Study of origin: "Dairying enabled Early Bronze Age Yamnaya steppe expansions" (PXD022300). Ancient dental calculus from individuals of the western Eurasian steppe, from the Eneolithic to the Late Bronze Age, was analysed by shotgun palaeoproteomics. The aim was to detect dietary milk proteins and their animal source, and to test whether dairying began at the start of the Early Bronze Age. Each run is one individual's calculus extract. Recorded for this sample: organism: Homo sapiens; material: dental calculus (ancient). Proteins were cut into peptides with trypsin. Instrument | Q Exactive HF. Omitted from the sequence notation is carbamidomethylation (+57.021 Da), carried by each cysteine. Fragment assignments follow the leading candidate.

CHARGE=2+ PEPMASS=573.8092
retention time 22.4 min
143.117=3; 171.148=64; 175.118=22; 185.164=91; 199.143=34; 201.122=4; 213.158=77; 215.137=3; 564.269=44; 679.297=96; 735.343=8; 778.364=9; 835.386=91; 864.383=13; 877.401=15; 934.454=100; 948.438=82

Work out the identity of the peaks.
175.118 → y(1)
564.269 → y(6)
679.297 → y(7)
778.364 → y(8)
835.386 → y(9)
934.454 → y(10)
213.158 → b(2)
185.164 → a(2)
171.148 → VV-28 internal
199.143 → VV internal

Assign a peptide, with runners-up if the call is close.
IVVGVDGSSSAR
Confidence in the match: 99%

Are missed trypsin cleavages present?
None present.

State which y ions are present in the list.
y1, y6, y7, y8, y9 and y10.